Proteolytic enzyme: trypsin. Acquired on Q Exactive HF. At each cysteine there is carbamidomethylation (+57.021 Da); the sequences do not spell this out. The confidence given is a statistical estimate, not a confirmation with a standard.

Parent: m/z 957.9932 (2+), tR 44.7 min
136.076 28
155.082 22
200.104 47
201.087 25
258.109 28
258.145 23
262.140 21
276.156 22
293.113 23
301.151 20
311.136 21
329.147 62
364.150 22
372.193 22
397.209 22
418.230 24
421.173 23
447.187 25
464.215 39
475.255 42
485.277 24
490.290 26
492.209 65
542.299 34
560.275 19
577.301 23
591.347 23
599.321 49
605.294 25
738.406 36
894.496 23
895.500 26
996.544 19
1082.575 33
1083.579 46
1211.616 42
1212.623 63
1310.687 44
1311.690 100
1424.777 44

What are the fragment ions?
m/z 276.156: y(2)+ +EK
m/z 490.290: y(4)+ +TI
m/z 738.406: y(6)+ +FT
m/z 894.496: y(8)+ +GV
m/z 1082.575: y(10)+ +ST
m/z 1211.616: y(11)+ +E
m/z 1310.687: y(12)+ +V
m/z 200.104: b(3)+ +AGA
m/z 329.147: b(4)+ +E
m/z 492.209: b(5)+ +Y
m/z 605.294: b(6)+ +I
m/z 258.145: y(2)-H2O+
m/z 311.136: b(4)-H2O+
m/z 301.151: a(4)+
m/z 464.215: a(5)+
m/z 577.301: a(6)+
m/z 258.109: int. GAE
m/z 364.150: int. AEY
m/z 421.173: int. GAEY
m/z 136.076: imm Y

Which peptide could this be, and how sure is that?
AGAEYIVESTGVFTTIEK
Assignment confidence: 99%
Runners-up: n/a